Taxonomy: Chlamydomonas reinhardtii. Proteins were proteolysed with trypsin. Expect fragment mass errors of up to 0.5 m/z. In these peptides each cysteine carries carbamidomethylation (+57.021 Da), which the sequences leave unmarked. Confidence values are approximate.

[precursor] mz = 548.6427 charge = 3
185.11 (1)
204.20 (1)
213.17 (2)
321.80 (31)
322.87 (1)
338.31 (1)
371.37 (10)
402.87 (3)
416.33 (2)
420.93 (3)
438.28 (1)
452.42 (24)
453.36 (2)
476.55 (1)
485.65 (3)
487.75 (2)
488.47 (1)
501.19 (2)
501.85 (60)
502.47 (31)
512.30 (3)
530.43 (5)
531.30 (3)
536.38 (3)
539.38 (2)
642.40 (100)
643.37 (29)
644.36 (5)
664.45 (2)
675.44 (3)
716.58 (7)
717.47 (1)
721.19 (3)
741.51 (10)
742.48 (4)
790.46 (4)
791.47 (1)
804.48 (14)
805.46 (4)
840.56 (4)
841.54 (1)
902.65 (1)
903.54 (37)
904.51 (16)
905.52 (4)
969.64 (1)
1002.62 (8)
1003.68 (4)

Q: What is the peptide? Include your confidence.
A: LVADLYEVVPEVLGK
P(correct): 99%
Runners-up: none close

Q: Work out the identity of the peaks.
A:
y2 +GK: 204.20
y4 +VL: 416.33
y6 +PE: 642.40
y6++: 321.80
y7 +V: 741.51
y7++: 371.37
y8 +V: 840.56
y8++: 420.93
y9 +E: 969.64
y13++: 716.58
b2 +LV: 213.17
b5 +ADL: 512.30
b6 +Y: 675.44
b7 +E: 804.48
b7++: 402.87
b8 +V: 903.54
b8++: 452.42
b9 +V: 1002.62
b9++: 501.85
b12++ +PEV: 664.45
b13++ +L: 721.19
y6 isotope: 643.37
y7 isotope: 742.48
b7 isotope: 805.46
y8 isotope: 841.54
b8 isotope: 904.51
b9 isotope: 1003.68

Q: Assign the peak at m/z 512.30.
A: The peak at m/z 512.30 belongs to b5, i.e. the first 5 residues (LVADL), charge 1+.

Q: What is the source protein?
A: Citrate synthase (CHLRE_12g514750v5, A8JHC9), residues 379 to 393.

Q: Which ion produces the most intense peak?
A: What appears at m/z 642.40 is y6, namely the last 6 residues (PEVLGK), charge 1+.